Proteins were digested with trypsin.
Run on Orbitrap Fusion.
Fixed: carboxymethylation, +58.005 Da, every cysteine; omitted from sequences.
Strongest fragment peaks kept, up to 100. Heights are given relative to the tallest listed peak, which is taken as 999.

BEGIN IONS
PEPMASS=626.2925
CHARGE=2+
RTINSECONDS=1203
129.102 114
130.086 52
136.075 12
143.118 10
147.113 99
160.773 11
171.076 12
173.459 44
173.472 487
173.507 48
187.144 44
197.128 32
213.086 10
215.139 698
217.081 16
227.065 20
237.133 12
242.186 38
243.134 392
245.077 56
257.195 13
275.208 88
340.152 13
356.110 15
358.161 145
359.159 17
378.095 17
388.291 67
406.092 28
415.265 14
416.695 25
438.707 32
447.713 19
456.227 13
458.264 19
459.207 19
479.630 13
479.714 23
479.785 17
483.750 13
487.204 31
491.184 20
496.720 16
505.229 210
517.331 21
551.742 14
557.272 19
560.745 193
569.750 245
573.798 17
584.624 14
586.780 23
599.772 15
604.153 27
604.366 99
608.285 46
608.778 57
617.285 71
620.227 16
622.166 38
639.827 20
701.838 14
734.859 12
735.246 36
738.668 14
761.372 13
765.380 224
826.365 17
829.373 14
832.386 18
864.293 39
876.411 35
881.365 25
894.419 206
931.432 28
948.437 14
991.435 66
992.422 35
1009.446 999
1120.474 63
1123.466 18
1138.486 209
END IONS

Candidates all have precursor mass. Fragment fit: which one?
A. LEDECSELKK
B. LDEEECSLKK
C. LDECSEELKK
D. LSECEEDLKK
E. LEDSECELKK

Answer: A, LEDECSELKK.

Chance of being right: 0.99
Peaks accounted for: 147.113 y1, 275.208 y2, 388.291 y3, 517.331 y4, 604.366 y5, 765.380 y6, 894.419 y7, 447.713 y7^2, 1009.446 y8, 505.229 y8^2, 1138.486 y9, 569.750 y9^2, 243.134 b2, 358.161 b3, 487.204 b4, 735.246 b6, 864.293 b7, 129.102 y1-18, 130.086 y1-17, 257.195 y2-18, 876.411 y7-18, 438.707 y7-18^2, 991.435 y8-18, 992.422 y8-17, 496.720 y8-17^2, 1120.474 y9-18, 560.745 y9-18^2, 340.152 b3-18, 215.139 a2, 459.207 a4, 617.285 precursor-18^2, 217.081 int SE, 227.065 int ED-18, 242.186 int LK, 245.077 int ED, 378.095 int ECS, 406.092 int DEC, 458.264 int SELK